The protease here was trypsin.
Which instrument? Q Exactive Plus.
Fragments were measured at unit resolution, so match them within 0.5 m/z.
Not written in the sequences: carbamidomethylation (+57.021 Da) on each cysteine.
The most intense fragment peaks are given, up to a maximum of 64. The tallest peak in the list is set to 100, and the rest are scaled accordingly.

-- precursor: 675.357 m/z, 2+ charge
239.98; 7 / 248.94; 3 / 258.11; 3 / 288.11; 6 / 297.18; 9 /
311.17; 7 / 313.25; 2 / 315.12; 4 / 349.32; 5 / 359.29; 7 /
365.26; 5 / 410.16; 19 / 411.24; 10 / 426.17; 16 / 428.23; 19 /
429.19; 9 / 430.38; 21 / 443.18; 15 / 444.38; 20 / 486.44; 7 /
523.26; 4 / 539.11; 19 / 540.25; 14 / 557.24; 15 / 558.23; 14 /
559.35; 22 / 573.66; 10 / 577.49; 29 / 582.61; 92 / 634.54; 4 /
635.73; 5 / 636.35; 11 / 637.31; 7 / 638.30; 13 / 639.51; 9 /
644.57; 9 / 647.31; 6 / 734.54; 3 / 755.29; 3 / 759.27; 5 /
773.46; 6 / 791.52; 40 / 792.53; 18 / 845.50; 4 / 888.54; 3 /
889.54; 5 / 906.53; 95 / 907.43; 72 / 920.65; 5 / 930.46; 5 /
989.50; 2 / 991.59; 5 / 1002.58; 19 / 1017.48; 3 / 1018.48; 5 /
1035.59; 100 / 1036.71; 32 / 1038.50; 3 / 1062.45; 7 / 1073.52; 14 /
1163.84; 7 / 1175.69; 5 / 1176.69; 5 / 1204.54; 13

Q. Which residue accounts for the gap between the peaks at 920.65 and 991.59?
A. Measured gap 70.94 versus residue mass 71.04: a match to alanine (A).

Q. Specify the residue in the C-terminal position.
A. R (arginine).

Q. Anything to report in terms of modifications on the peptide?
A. No, none.

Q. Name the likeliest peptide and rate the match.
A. GEKEDITFAALR (high, 99%)

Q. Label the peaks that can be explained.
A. b3-H2O = 297.18 | b3 = 315.12 | y3 = 359.29 | b4-H2O = 426.17 | y4 = 430.38 | b4 = 444.38 | b5 = 559.35 | y5 = 577.49 | y10²⁺ = 582.61 | b7 = 773.46 | y7 = 791.52 | y7 isotope = 792.53 | y8-H2O = 888.54 | y8-NH3 = 889.54 | y8 = 906.53 | b8 = 920.65 | b9 = 991.59 | y9 = 1035.59 | y9 isotope = 1036.71 | y10 = 1163.84 | b11 = 1175.69

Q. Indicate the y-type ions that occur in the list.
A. y3, y4, y5, y7, y8, y9 and y10.

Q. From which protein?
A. Uncharacterized protein YydD (yydD, Q45598), residues 136 to 147.